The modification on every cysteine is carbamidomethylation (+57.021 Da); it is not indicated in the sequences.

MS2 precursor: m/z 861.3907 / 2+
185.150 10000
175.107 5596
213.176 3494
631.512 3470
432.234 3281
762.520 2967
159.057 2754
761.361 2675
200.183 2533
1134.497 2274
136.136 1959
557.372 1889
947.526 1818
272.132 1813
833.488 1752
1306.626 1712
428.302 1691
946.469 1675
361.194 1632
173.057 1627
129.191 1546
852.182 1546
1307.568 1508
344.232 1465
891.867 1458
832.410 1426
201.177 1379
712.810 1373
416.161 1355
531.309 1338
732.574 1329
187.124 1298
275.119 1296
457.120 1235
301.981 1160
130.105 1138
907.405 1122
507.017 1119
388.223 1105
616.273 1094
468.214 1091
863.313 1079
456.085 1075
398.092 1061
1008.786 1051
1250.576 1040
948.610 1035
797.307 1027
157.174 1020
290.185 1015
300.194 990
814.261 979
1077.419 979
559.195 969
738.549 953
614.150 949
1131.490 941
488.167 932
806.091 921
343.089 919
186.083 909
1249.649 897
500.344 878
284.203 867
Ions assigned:
y2	361.194
y3	432.234
y4	531.309
Putative peptide: WLAEHYDEM[+15.9949]VAWR
ID confidence: 0.90
Mods: oxidation on M9; Chemical formula: C79H108N20O22S; Theoretical neutral mass: 1720.7668 Da; Explained intensity: 6%; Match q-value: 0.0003; Precursor neutral mass: 1720.767 Da; Order not fixed by the main ion series: W1-M9, W12-R13

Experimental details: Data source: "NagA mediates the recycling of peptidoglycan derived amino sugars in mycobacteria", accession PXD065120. Organism(s): Mycolicibacterium smegmatis. Recorded for this sample: material: whole cells; medium: Middlebrook 7H9; time: mid-exponential phase (OD600 0.8); genotype: nagA deletion mutant. The sample was digested using trypsin. Spectrometer: Orbitrap Fusion.